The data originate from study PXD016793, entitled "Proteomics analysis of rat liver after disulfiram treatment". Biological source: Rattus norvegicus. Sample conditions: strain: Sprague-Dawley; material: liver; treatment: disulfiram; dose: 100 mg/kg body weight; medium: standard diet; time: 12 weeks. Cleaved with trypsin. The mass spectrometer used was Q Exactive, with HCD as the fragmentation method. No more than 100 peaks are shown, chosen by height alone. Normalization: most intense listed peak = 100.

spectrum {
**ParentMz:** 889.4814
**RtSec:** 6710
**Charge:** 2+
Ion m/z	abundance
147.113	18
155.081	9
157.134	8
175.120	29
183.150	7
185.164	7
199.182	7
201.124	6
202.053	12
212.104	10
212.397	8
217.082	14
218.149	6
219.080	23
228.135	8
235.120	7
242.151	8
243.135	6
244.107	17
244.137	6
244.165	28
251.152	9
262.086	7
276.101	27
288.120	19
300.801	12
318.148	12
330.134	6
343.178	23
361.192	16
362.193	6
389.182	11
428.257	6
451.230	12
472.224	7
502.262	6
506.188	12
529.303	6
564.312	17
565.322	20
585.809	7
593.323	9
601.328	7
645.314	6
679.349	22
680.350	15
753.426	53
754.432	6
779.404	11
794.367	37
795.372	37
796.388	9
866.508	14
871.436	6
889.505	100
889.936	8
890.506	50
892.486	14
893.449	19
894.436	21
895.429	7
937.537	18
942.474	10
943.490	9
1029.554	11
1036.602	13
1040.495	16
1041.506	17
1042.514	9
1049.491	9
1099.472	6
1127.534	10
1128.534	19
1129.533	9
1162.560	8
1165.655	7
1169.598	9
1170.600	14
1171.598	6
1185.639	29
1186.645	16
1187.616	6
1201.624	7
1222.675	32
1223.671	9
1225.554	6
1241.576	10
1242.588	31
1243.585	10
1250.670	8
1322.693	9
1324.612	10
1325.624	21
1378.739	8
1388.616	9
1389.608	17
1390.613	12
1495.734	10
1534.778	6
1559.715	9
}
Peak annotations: 147.113 y1 +K, 244.165 y2 +P, 1185.639 y10, 1322.693 y11 +H, 244.107 b2 +GW, 343.178 b3 +V, 593.323 b5 +IH, 1250.670 b11, 1534.778 b13 +HF, 451.230 y7-17(2+), 565.322 a5, 1222.675 a11, 1186.645 y10 iso1, 1223.671 a11 iso1
Proposed peptides:
* GWVIHPLGLYNHFPK (prob. 90%)
Theoretical neutral mass: 1776.9464 Da
Precursor mass error: +1.0 ppm
Bond coverage: 7 of 14
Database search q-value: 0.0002
Order not shown by the fragments: G1-W2, P6-N11, H12-F13